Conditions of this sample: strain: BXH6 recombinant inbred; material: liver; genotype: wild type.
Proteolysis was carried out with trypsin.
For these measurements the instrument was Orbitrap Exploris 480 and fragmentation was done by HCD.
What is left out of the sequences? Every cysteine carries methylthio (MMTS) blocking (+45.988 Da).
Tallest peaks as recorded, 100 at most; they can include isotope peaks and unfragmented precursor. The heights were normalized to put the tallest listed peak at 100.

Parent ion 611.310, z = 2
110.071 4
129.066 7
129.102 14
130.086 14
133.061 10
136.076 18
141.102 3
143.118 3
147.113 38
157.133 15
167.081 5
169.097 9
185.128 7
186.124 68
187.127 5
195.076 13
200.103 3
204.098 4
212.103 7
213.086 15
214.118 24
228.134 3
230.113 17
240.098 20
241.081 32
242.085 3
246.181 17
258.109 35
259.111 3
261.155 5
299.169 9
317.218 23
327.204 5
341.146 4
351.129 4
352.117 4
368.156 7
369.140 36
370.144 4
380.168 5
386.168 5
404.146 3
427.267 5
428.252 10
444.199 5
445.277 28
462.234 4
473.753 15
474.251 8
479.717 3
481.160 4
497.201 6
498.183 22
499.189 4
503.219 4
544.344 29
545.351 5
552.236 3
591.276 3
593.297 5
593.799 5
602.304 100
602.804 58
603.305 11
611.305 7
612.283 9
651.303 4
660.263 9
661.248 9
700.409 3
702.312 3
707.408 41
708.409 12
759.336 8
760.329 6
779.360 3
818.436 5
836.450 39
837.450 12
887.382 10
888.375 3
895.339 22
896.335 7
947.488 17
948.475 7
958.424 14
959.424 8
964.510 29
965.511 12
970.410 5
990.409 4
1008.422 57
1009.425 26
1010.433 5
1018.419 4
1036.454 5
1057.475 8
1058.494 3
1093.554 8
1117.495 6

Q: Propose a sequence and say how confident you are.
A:
1. QEQEYVQAVK (0.99)

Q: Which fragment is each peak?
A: 129.102 -> y1-H2O, 130.086 -> y1-NH3, 136.076 -> imm Y, 147.113 -> y1, 200.103 -> int QA, 228.134 -> int VQ, 230.113 -> a2, 240.098 -> b2-H2O, 241.081 -> b2-NH3, 242.085 -> b2-NH3 M+1, 246.181 -> y2, 258.109 -> b2, 259.111 -> b2 M+1, 299.169 -> int VQA, 317.218 -> y3, 368.156 -> b3-H2O, 369.140 -> b3-NH3, 370.144 -> b3-NH3 M+1, 386.168 -> b3, 427.267 -> y4-H2O, 428.252 -> y4-NH3, 445.277 -> y4, 462.234 -> int YVQA, 473.753 -> y8-H2O^2, 474.251 -> y8-H2O^2 M+1, 497.201 -> b4-H2O, 498.183 -> b4-NH3, 499.189 -> b4-NH3 M+1, 544.344 -> y5, 545.351 -> y5 M+1, 602.304 -> precursor-H2O^2, 602.804 -> precursor-H2O^2 M+1, 603.305 -> precursor-H2O^2 M+2, 611.305 -> precursor^2, 660.263 -> b5-H2O, 661.248 -> b5-NH3, 707.408 -> y6, 708.409 -> y6 M+1, 759.336 -> b6-H2O, 818.436 -> y7-H2O, 836.450 -> y7, 837.450 -> y7 M+1, 887.382 -> b7-H2O, 947.488 -> y8-NH3, 958.424 -> b8-H2O, 959.424 -> b8-H2O M+1, 964.510 -> y8, 965.511 -> y8 M+1, 1093.554 -> y9

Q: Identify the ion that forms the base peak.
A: The peak at m/z 602.304 comes from precursor-H2O^2, that is, the whole peptide after loss of water.

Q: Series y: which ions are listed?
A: y1, y2, y3, y4, y5, y6, y7, y8 and y9.

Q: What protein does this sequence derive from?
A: Annexin A1 (Anxa1, P07150), residues 17 to 26.

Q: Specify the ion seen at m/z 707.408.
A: The signal at m/z 707.408 corresponds to y6, namely the last 6 residues (YVQAVK), charge 1+.